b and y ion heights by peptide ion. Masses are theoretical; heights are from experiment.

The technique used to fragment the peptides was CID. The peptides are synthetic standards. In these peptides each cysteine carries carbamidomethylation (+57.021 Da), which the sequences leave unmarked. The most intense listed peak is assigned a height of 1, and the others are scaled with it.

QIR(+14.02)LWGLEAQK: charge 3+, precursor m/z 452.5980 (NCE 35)
MZ 147.113; h 0.070; annotation y1
MZ 206.637; h 0.010; annotation b3²⁺
MZ 238.129; h 0.040; annotation y4²⁺
MZ 242.150; h 0.030; annotation b2
MZ 263.179; h 0.020; annotation b4²⁺
MZ 275.171; h 0.020; annotation y2
MZ 294.671; h 0.220; annotation y5²⁺
MZ 323.182; h 0.280; annotation y6²⁺
MZ 346.208; h 0.540; annotation y3
MZ 356.219; h 0.230; annotation b5²⁺
MZ 384.729; h 0.080; annotation b6²⁺
MZ 412.267; h 0.020; annotation b3
MZ 416.222; h 0.300; annotation y7²⁺
MZ 441.271; h 0.530; annotation b7²⁺
MZ 472.764; h 0.030; annotation y8²⁺
MZ 475.251; h 0.960; annotation y4
MZ 505.793; h 0.090; annotation b8²⁺
MZ 525.351; h 0.070; annotation b4
MZ 541.311; h 0.090; annotation b9²⁺
MZ 557.822; h 0.400; annotation y9²⁺
MZ 588.335; h 0.280; annotation y5
MZ 605.341; h 0.160; annotation b10²⁺
MZ 614.364; h 0.150; annotation y10²⁺
MZ 645.357; h 1.000; annotation y6
MZ 711.430; h 0.060; annotation b5
MZ 768.452; h 0.030; annotation b6
MZ 831.436; h 0.010; annotation y7
MZ 881.536; h 0.010; annotation b7

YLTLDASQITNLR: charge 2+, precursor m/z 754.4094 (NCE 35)
MZ 277.155; h 0.106; annotation b2
MZ 288.203; h 0.298; annotation y2
MZ 372.722; h 0.043; annotation y6²⁺
MZ 378.202; h 0.170; annotation b3
MZ 402.246; h 0.426; annotation y3
MZ 491.286; h 0.085; annotation b4
MZ 503.294; h 0.936; annotation y4
MZ 565.812; h 0.085; annotation y10²⁺
MZ 606.313; h 0.213; annotation b5
MZ 616.378; h 1.000; annotation y5
MZ 672.878; h 0.085; annotation y12²⁺
MZ 677.350; h 0.170; annotation b6
MZ 744.436; h 0.702; annotation y6
MZ 764.383; h 0.021; annotation b7
MZ 831.468; h 0.745; annotation y7
MZ 892.441; h 0.255; annotation b8
MZ 902.505; h 0.596; annotation y8
MZ 1005.525; h 0.404; annotation b9
MZ 1017.532; h 0.809; annotation y9
MZ 1106.573; h 0.255; annotation b10
MZ 1130.616; h 0.319; annotation y10
MZ 1220.616; h 0.234; annotation b11
MZ 1231.664; h 0.426; annotation y11
MZ 1333.700; h 0.128; annotation b12

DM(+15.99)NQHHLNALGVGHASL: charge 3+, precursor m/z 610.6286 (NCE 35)
MZ 219.134; h 0.044; annotation y2
MZ 263.070; h 0.059; annotation b2
MZ 290.171; h 0.015; annotation y3
MZ 377.113; h 0.029; annotation b3
MZ 390.148; h 0.118; annotation b6²⁺
MZ 412.735; h 0.029; annotation y9²⁺
MZ 427.230; h 0.059; annotation y4
MZ 446.690; h 0.132; annotation b7²⁺
MZ 469.756; h 0.073; annotation y10²⁺
MZ 484.251; h 0.132; annotation y5
MZ 503.712; h 0.544; annotation b8²⁺
MZ 505.171; h 0.706; annotation b4
MZ 526.298; h 0.088; annotation y11²⁺
MZ 539.230; h 0.662; annotation b9²⁺
MZ 583.320; h 0.765; annotation y6
MZ 594.828; h 0.206; annotation y12²⁺
MZ 595.772; h 0.471; annotation b10²⁺
MZ 624.283; h 0.191; annotation b11²⁺
MZ 640.341; h 0.500; annotation y7
MZ 642.230; h 0.088; annotation b5
MZ 663.357; h 0.162; annotation y13²⁺
MZ 673.817; h 0.176; annotation b12²⁺
MZ 702.328; h 1.000; annotation b13²⁺
MZ 727.387; h 0.073; annotation y14²⁺
MZ 753.425; h 0.279; annotation y8
MZ 770.857; h 0.426; annotation b14²⁺
MZ 779.289; h 0.147; annotation b6
MZ 784.408; h 0.294; annotation y15²⁺
MZ 806.376; h 0.323; annotation b15²⁺
MZ 824.462; h 0.103; annotation y9
MZ 849.892; h 0.382; annotation b16²⁺
MZ 857.926; h 0.044; annotation y16²⁺
MZ 892.373; h 0.059; annotation b7
MZ 938.505; h 0.147; annotation y10
MZ 1006.416; h 0.015; annotation b8
MZ 1051.589; h 0.029; annotation y11
MZ 1077.453; h 0.015; annotation b9

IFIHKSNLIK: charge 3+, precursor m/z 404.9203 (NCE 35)
MZ 147.113; h 0.030; annotation y1
MZ 260.197; h 0.020; annotation y2
MZ 261.160; h 0.200; annotation b2
MZ 320.202; h 0.030; annotation b5²⁺
MZ 351.729; h 0.050; annotation y6²⁺
MZ 363.719; h 0.010; annotation b6²⁺
MZ 373.281; h 0.040; annotation y3
MZ 374.244; h 0.030; annotation b3
MZ 420.259; h 0.200; annotation y7²⁺
MZ 420.740; h 0.120; annotation b7²⁺
MZ 476.801; h 1.000; annotation y8²⁺
MZ 477.282; h 0.590; annotation b8²⁺
MZ 487.324; h 0.020; annotation y4
MZ 511.303; h 0.040; annotation b4
MZ 533.824; h 0.090; annotation b9²⁺
MZ 550.335; h 0.690; annotation y9²⁺
MZ 574.356; h 0.040; annotation y5
MZ 702.451; h 0.080; annotation y6
MZ 953.557; h 0.010; annotation b8

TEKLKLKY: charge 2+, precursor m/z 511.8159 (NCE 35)
MZ 182.081; h 0.060; annotation y1
MZ 231.098; h 0.100; annotation b2
MZ 310.176; h 0.070; annotation y2
MZ 359.193; h 0.040; annotation b3
MZ 396.771; h 0.270; annotation y6²⁺
MZ 421.279; h 1.000; annotation b7²⁺
MZ 423.260; h 0.060; annotation y3
MZ 461.292; h 0.030; annotation y7²⁺
MZ 472.277; h 0.140; annotation b4
MZ 551.355; h 0.110; annotation y4
MZ 600.372; h 0.050; annotation b5
MZ 664.439; h 0.200; annotation y5
MZ 713.456; h 0.140; annotation b6
MZ 792.534; h 0.240; annotation y6
MZ 841.551; h 0.070; annotation b7

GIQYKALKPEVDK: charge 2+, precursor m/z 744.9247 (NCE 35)
MZ 262.140; h 0.060; annotation y2
MZ 299.171; h 0.220; annotation b3
MZ 361.208; h 0.110; annotation y3
MZ 462.235; h 0.180; annotation b4
MZ 490.251; h 0.020; annotation y4
MZ 514.311; h 0.030; annotation y9²⁺
MZ 564.824; h 0.010; annotation b10²⁺
MZ 587.304; h 1.000; annotation y5
MZ 590.330; h 0.060; annotation b5
MZ 595.843; h 0.140; annotation y10²⁺
MZ 614.358; h 0.030; annotation b11²⁺
MZ 659.872; h 0.160; annotation y11²⁺
MZ 661.367; h 0.290; annotation b6
MZ 671.872; h 0.830; annotation b12²⁺
MZ 715.398; h 0.410; annotation y6
MZ 716.414; h 0.140; annotation y12²⁺
MZ 774.451; h 0.570; annotation b7
MZ 828.483; h 0.330; annotation y7
MZ 899.520; h 0.840; annotation y8
MZ 902.546; h 0.280; annotation b8
MZ 999.599; h 0.020; annotation b9
MZ 1027.615; h 0.330; annotation y9
MZ 1128.641; h 0.130; annotation b10
MZ 1190.678; h 0.220; annotation y10
MZ 1227.710; h 0.150; annotation b11
MZ 1318.737; h 0.020; annotation y11
MZ 1342.737; h 0.100; annotation b12

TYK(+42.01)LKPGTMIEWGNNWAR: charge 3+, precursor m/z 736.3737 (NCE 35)
MZ 246.156; h 0.050; annotation y2
MZ 265.118; h 0.050; annotation b2
MZ 359.175; h 0.020; annotation y6²⁺
MZ 387.231; h 0.040; annotation b6²⁺
MZ 415.742; h 0.030; annotation b7²⁺
MZ 432.235; h 0.150; annotation y3
MZ 435.224; h 0.270; annotation b3
MZ 452.215; h 0.220; annotation y7²⁺
MZ 466.266; h 0.010; annotation b8²⁺
MZ 516.736; h 0.060; annotation y8²⁺
MZ 531.786; h 0.060; annotation b9²⁺
MZ 546.278; h 0.120; annotation y4
MZ 548.308; h 0.320; annotation b4
MZ 573.278; h 0.090; annotation y9²⁺
MZ 588.328; h 0.150; annotation b10²⁺
MZ 638.798; h 0.100; annotation y10²⁺
MZ 652.850; h 0.590; annotation b11²⁺
MZ 660.321; h 0.290; annotation y5
MZ 676.403; h 0.240; annotation b5
MZ 689.322; h 0.030; annotation y11²⁺
MZ 717.343; h 1.000; annotation y6
MZ 717.833; h 0.610; annotation y12²⁺
MZ 745.889; h 0.070; annotation b12²⁺
MZ 766.359; h 0.300; annotation y13²⁺
MZ 773.456; h 0.010; annotation b6
MZ 774.400; h 0.100; annotation b13²⁺
MZ 830.477; h 0.260; annotation b7
MZ 831.421; h 0.170; annotation b14²⁺
MZ 886.949; h 0.360; annotation y15²⁺
MZ 888.443; h 0.310; annotation b15²⁺
MZ 903.422; h 0.680; annotation y7
MZ 931.525; h 0.030; annotation b8
MZ 972.001; h 0.740; annotation y16²⁺
MZ 981.483; h 0.170; annotation b16²⁺
MZ 1017.001; h 0.110; annotation b17²⁺
MZ 1032.465; h 0.450; annotation y8
MZ 1053.533; h 0.040; annotation y17²⁺
MZ 1062.565; h 0.150; annotation b9
MZ 1145.549; h 0.070; annotation y9
MZ 1175.649; h 0.150; annotation b10
MZ 1304.692; h 0.230; annotation b11

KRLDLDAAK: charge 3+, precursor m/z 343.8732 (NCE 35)
MZ 147.113; h 0.250; annotation y1
MZ 257.161; h 0.500; annotation b4²⁺
MZ 289.187; h 0.750; annotation y3
MZ 313.703; h 0.250; annotation b5²⁺
MZ 371.216; h 0.500; annotation b6²⁺
MZ 398.287; h 0.250; annotation b3
MZ 404.214; h 0.500; annotation y4
MZ 442.253; h 0.250; annotation b8²⁺
MZ 451.259; h 1.000; annotation y8²⁺
MZ 517.298; h 0.500; annotation y5

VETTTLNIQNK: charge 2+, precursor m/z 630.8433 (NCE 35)
MZ 229.118; h 0.100; annotation b2
MZ 261.156; h 0.230; annotation y2
MZ 308.674; h 0.040; annotation y5²⁺
MZ 330.166; h 0.190; annotation b3
MZ 389.214; h 0.270; annotation y3
MZ 415.740; h 0.150; annotation y7²⁺
MZ 431.214; h 0.160; annotation b4
MZ 466.264; h 0.080; annotation y8²⁺
MZ 502.298; h 0.410; annotation y4
MZ 516.788; h 0.150; annotation y9²⁺
MZ 532.261; h 0.190; annotation b5
MZ 581.309; h 0.200; annotation y10²⁺
MZ 616.341; h 1.000; annotation y5
MZ 645.345; h 0.140; annotation b6
MZ 729.425; h 0.490; annotation y6
MZ 759.388; h 0.270; annotation b7
MZ 830.473; h 0.490; annotation y7
MZ 872.472; h 0.270; annotation b8
MZ 931.521; h 0.470; annotation y8
MZ 1000.531; h 0.210; annotation b9
MZ 1032.568; h 0.020; annotation y9
MZ 1114.574; h 0.110; annotation b10

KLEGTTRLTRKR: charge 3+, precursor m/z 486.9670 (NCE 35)
MZ 175.119; h 0.077; annotation y1
MZ 242.186; h 0.038; annotation b2
MZ 371.229; h 0.038; annotation b3
MZ 393.727; h 0.038; annotation b7²⁺
MZ 415.278; h 0.038; annotation y6²⁺
MZ 459.315; h 0.096; annotation y3
MZ 465.801; h 0.077; annotation y7²⁺
MZ 544.836; h 0.212; annotation y9²⁺
MZ 578.844; h 0.058; annotation b10²⁺
MZ 609.357; h 0.692; annotation y10²⁺
MZ 630.346; h 0.038; annotation b6
MZ 642.891; h 0.327; annotation b11²⁺
MZ 665.899; h 1.000; annotation y11²⁺
MZ 673.447; h 0.019; annotation y5

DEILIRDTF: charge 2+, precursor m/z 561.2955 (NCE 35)
MZ 166.086; h 0.100; annotation y1
MZ 245.077; h 0.570; annotation b2
MZ 267.134; h 0.060; annotation y2
MZ 358.161; h 0.730; annotation b3
MZ 382.161; h 0.050; annotation y3
MZ 382.719; h 0.020; annotation y6²⁺
MZ 428.232; h 0.010; annotation b7²⁺
MZ 439.261; h 0.210; annotation y7²⁺
MZ 471.245; h 0.660; annotation b4
MZ 478.756; h 0.620; annotation b8²⁺
MZ 503.782; h 0.020; annotation y8²⁺
MZ 538.262; h 0.870; annotation y4
MZ 584.329; h 0.310; annotation b5
MZ 651.346; h 0.910; annotation y5
MZ 740.430; h 0.180; annotation b6
MZ 764.430; h 1.000; annotation y6
MZ 855.457; h 0.090; annotation b7
MZ 877.514; h 0.330; annotation y7
MZ 956.505; h 0.490; annotation b8

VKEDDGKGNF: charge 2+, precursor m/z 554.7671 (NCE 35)
MZ 166.086; h 0.010; annotation y1
MZ 228.171; h 0.220; annotation b2
MZ 280.129; h 0.020; annotation y2
MZ 337.151; h 0.020; annotation y3
MZ 357.213; h 0.130; annotation b3
MZ 465.246; h 0.030; annotation y4
MZ 472.240; h 0.470; annotation b4
MZ 505.233; h 0.700; annotation y9²⁺
MZ 522.267; h 0.490; annotation y5
MZ 587.267; h 0.270; annotation b5
MZ 637.294; h 0.250; annotation y6
MZ 644.289; h 0.020; annotation b6
MZ 752.321; h 0.280; annotation y7
MZ 772.384; h 0.140; annotation b7
MZ 829.405; h 0.030; annotation b8
MZ 881.364; h 1.000; annotation y8
MZ 943.448; h 0.020; annotation b9
MZ 1009.458; h 0.010; annotation y9

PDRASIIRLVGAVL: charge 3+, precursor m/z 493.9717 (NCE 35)
MZ 231.170; h 0.059; annotation y2
MZ 359.229; h 0.015; annotation y4
MZ 561.343; h 0.177; annotation b10²⁺
MZ 589.854; h 0.029; annotation b11²⁺
MZ 625.372; h 1.000; annotation b12²⁺
MZ 674.907; h 0.824; annotation b13²⁺

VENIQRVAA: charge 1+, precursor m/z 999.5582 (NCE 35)
MZ 343.161; h 0.030; annotation b3
MZ 416.262; h 0.040; annotation y4
MZ 456.245; h 0.040; annotation b4
MZ 544.320; h 0.030; annotation y5
MZ 584.304; h 0.040; annotation b5
MZ 657.404; h 0.040; annotation y6
MZ 740.405; h 0.360; annotation b6
MZ 771.447; h 1.000; annotation y7
MZ 839.473; h 0.080; annotation b7
MZ 910.510; h 0.220; annotation b8